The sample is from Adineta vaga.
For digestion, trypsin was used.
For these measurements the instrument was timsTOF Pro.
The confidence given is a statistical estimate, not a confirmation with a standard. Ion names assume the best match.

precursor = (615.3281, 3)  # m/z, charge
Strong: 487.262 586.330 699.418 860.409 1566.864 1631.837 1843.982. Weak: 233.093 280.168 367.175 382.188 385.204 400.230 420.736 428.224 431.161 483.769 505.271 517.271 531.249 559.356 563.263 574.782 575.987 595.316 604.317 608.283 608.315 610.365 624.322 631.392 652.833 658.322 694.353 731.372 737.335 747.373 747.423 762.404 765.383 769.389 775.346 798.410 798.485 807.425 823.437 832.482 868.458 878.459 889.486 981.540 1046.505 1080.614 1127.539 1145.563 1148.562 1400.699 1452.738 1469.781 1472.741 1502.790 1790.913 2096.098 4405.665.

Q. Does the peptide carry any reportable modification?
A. Nope.

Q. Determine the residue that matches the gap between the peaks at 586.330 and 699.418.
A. Delta = 113.088; match: leucine or isoleucine (L/I) (residue mass 113.084).

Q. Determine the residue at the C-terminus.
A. R, arginine.

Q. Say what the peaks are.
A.
| m/z | ion |
|---|---|
| 400.230 | y3 |
| 487.262 | y4 |
| 586.330 | y5 |
| 699.418 | y6 |
| 731.372 | b6 |
| 762.404 | b13-H2O 2+ |
| 769.389 | internal-PLKDEW |
| 798.485 | y7 |
| 860.409 | b7 |
| 1145.563 | b9 |
| 1566.864 | y13 |
| 1843.982 | parent |

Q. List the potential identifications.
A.
* YNPLKDEWVLVSPQR (99%)

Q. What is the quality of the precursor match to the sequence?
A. Calculated m/z: 615.3282; error: -0.2 ppm.

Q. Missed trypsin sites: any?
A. 1, C-terminal to K5.